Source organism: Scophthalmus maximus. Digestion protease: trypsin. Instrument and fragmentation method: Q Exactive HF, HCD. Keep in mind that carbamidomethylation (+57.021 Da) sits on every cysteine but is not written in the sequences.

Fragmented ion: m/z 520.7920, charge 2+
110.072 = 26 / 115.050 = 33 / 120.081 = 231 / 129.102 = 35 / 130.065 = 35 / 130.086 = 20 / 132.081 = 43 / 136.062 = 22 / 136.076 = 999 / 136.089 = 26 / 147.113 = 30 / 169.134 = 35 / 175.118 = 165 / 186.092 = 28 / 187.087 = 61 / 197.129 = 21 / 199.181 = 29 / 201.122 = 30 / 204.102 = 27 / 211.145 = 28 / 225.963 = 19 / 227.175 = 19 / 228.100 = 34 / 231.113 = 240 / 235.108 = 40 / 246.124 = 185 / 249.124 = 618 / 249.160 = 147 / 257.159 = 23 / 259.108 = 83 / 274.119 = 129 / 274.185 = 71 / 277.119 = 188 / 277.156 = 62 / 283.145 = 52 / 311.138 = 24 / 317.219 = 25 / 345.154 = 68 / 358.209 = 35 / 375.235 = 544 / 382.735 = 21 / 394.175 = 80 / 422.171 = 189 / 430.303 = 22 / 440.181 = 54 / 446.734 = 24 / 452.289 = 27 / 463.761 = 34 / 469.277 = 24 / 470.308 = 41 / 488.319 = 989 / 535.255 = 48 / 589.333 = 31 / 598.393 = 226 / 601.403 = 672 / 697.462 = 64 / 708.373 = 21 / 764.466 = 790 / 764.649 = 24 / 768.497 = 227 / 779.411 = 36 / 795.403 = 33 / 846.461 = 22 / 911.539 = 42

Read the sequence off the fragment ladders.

Converting the precursor at m/z 520.7920 (2+) to neutral mass gives 1039.569 Da.

y-ion series, C-terminus onward, starting at 19.018 (water plus a proton):
y1 175.118: +156.100 = R
y2 274.185: +99.067 = V
y3 375.235: +101.050 = T
y4 488.319: +113.084 = L/I
y5 601.403: +113.084 = L/I
y6 764.466: +163.063 = Y
y7 911.539: +147.073 = F
From the last y ion up to MH+: 129.04 = E

b series, reading in from the N-terminus, initial value a proton (1.007):
b2 277.119: +276.112 = a gap consistent with E + F
b3 440.181: +163.062 = Y

The spectrum is assigned to EFYLLTVR, calculated mass 1039.570 Da. The ladders do not distinguish L from I.

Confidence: 99%
Annotated peaks: y1+ 175.118, y2+ 274.185, y3+ 375.235, y4+ 488.319, y5+ 601.403, y6+ 764.466, y6++ 382.735, y7+ 911.539, b2+ 277.119, b3+ 440.181, y2-NH3+ 257.159, y3-NH3+ 358.209, y4-H2O+ 470.308, b2-H2O+ 259.108, b3-H2O+ 422.171, b4-H2O+ 535.255, a2+ 249.124, int LL-CO 199.181, int TV 201.122, int LL 227.175, int YL-CO 249.160, int YL 277.156, int FY-CO 283.145, int FY 311.138, immonium F 120.081, immonium Y 136.076